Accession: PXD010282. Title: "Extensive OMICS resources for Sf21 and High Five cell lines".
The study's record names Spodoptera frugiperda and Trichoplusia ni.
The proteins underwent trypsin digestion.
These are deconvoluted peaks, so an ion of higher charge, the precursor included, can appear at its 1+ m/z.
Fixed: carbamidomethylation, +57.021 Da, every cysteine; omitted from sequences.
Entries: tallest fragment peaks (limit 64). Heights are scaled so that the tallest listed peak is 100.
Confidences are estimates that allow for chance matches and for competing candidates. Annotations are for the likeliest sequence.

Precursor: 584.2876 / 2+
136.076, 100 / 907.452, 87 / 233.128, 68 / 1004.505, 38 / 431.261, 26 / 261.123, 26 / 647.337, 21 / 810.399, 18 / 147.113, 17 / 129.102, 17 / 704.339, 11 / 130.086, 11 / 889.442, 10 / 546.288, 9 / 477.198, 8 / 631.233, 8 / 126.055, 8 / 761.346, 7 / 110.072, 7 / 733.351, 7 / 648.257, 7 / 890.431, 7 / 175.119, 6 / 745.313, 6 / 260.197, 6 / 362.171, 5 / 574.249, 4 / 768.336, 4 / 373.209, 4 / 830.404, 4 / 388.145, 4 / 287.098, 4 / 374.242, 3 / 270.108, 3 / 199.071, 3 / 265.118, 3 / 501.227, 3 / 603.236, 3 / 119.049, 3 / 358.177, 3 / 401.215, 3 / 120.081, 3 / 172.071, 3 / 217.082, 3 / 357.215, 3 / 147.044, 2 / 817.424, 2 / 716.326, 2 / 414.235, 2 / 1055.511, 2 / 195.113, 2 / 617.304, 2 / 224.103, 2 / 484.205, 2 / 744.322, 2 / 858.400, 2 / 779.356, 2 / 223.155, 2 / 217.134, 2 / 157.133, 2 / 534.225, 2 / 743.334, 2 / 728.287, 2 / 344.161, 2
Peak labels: 147.11 y1, 260.20 y2, 374.24 y3, 431.26 y4, 546.29 y5, 647.34 y6, 810.40 y7, 907.45 y8, 1004.51 y9, 261.12 b2, 358.18 b3, 129.10 y1-H2O, 130.09 y1-NH3, 357.22 y3-NH3, 414.24 y4-NH3, 889.44 y8-H2O, 890.43 y8-NH3, 233.13 a2, 172.07 int. GN, 195.11 int. PP, 199.07 int. TD-H2O, 217.08 int. TD, 265.12 int. YT, 287.10 int. DGN, 344.16 int. PYT-H2O, 362.17 int. PYT, 388.15 int. TDGN, 477.20 int. PYTD, 574.25 int. PPYTD, 136.08 Imm-Y
Interpretation: YPPYTDGNLK (99%)
Mods: none | Elemental formula: C54H78N12O17 | Precursor mass error: -0.1 ppm | Share of listed intensity explained: 80% | Bonds covered: 9 of 9 | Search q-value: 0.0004 | Precursor neutral mass: 1166.561 Da